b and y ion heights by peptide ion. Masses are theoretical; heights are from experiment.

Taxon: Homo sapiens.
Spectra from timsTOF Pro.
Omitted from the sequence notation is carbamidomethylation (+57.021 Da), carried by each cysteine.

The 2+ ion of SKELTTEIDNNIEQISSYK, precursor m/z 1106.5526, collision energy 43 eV
<pre>
310.176	313 (y2)
458.261	999 (b4)
559.309	470 (b5)
597.324	245 (y5)
725.383	392 (y6)
789.399	176 (b7)
854.425	441 (y7)
1131.553	783 (b10)
1310.622	225 (y11)
1423.706	98 (y12)
1487.722	88 (b13)
</pre>

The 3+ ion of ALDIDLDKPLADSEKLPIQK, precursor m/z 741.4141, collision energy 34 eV
<pre>
275.171	217 (y2)
300.155	358 (b3)
413.239	836 (b4)
485.308	999 (y4)
598.392	467 (y5)
641.350	532 (b6)
733.932	195 (y13^2)
756.377	706 (b7)
791.446	119 (y14^2)
905.501	500 (y16^2)
981.525	402 (b9)
1019.557	782 (y18^2)
1057.589	152 (y9)
1128.626	228 (y10)
1338.763	315 (y12)
</pre>

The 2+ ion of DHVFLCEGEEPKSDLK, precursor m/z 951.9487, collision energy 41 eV
<pre>
253.093	320 (b2)
260.197	546 (y2)
352.162	866 (b3)
375.224	999 (y3)
462.256	693 (y4)
499.230	426 (b4)
612.314	320 (b5)
687.404	440 (y6)
772.345	719 (b6)
816.446	373 (y7)
945.489	559 (y8)
1002.510	453 (y9)
1087.451	866 (b9)
1131.553	480 (y10)
1216.494	613 (b10)
1291.583	506 (y11)
1404.667	266 (y12)
1441.642	120 (b12)
1551.736	306 (y13)
1643.701	626 (b14)
1650.804	626 (y14)
</pre>

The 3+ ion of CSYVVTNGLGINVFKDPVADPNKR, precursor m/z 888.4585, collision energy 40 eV
<pre>
248.070	999 (b2)
400.225	318 (y7^2)
411.133	481 (b3)
448.751	400 (y8^2)
510.202	82 (b4)
514.310	554 (y4)
609.270	327 (b5)
643.846	363 (y11^2)
700.374	500 (y6)
710.318	427 (b6)
750.402	490 (y13^2)
806.944	218 (y14^2)
824.361	309 (b7)
835.455	309 (y15^2)
881.382	736 (b8)
896.495	363 (y8)
920.507	82 (y17^2)
977.529	218 (y18^2)
1028.053	581 (y19^2)
1077.587	354 (y20^2)
1127.121	82 (y21^2)
1139.617	409 (y10)
1208.653	699 (y22^2)
1252.169	82 (y23^2)
1499.797	164 (y13)
</pre>

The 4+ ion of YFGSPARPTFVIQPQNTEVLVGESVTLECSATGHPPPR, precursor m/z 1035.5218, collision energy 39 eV
<pre>
311.139	447 (b2)
466.277	736 (y4)
603.336	920 (y5)
612.314	959 (b11^2)
668.856	158 (b12^2)
732.885	592 (b13^2)
779.383	263 (b7)
845.441	855 (b15^2)
897.926	855 (y17^2)
947.460	999 (y18^2)
1004.002	670 (y19^2)
1017.508	683 (b18^2)
1053.536	342 (y20^2)
1123.584	986 (b20^2)
1168.581	381 (y22^2)
1173.118	486 (b21^2)
1223.621	118 (b11)
1225.603	355 (y23^2)
1336.705	276 (b12)
1338.158	723 (y25^2)
1402.188	394 (y26^2)
1422.679	131 (y13)
1458.730	644 (y27^2)
1464.763	118 (b13)
</pre>

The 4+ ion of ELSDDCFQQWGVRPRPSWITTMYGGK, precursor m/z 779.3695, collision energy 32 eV
<pre>
243.134	714 (b2)
328.657	714 (y6^2)
555.260	999 (y5)
560.220	500 (b5)
757.355	856 (y7)
996.517	476 (y17^2)
</pre>

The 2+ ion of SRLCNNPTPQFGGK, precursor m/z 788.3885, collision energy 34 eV
<pre>
261.156	609 (y3)
357.224	414 (b3)
408.224	999 (y4)
517.255	573 (b4)
631.298	500 (b5)
633.336	500 (y6)
745.341	244 (b6)
831.436	378 (y8)
943.441	560 (b8)
1315.621	158 (b11)
</pre>

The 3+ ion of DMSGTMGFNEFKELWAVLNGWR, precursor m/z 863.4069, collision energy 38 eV
<pre>
247.075	797 (b2)
361.198	932 (y2)
391.128	586 (b4)
418.220	615 (y3)
492.176	327 (b5)
501.269	653 (y8^2)
532.263	999 (y4)
557.811	634 (y9^2)
623.216	96 (b6)
645.347	720 (y5)
737.802	538 (b13^2)
744.415	490 (y6)
759.914	192 (y12^2)
794.345	519 (b14^2)
815.452	192 (y7)
881.457	230 (y14^2)
954.991	451 (y15^2)
972.437	403 (b17^2)
983.502	230 (y16^2)
1001.532	86 (y8)
1049.022	327 (y17^2)
1070.392	365 (b10)
1128.057	509 (y19^2)
1171.573	557 (y20^2)
1217.460	86 (b11)
1243.658	86 (y10)
1371.753	403 (y11)
1474.598	183 (b13)
1587.682	86 (b14)
</pre>

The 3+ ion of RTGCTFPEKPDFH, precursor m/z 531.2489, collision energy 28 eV
<pre>
258.156	999 (b2)
303.145	481 (y2)
315.178	398 (b3)
435.211	462 (y7^2)
475.208	379 (b4)
475.213	453 (b8^2)
508.745	472 (y8^2)
515.225	611 (y4)
576.256	647 (b5)
643.320	823 (y5)
645.301	259 (b11^2)
723.324	240 (b6)
772.362	416 (y6)
820.377	194 (b7)
869.415	259 (y7)
949.420	213 (b8)
1077.515	231 (b9)
</pre>

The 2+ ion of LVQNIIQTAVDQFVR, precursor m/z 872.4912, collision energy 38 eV
<pre>
341.218	255 (b3)
421.256	380 (y3)
455.261	647 (b4)
549.314	227 (y4)
568.345	999 (b5)
664.341	131 (y5)
681.429	545 (b6)
763.410	250 (y6)
809.488	165 (b7)
834.447	290 (y7)
910.536	62 (b8)
935.495	420 (y8)
981.573	148 (b9)
1063.553	641 (y9)
1080.641	284 (b10)
1176.637	471 (y10)
1195.668	380 (b11)
1289.721	131 (y11)
1403.764	272 (y12)
1470.795	51 (b13)
1531.823	51 (y13)
</pre>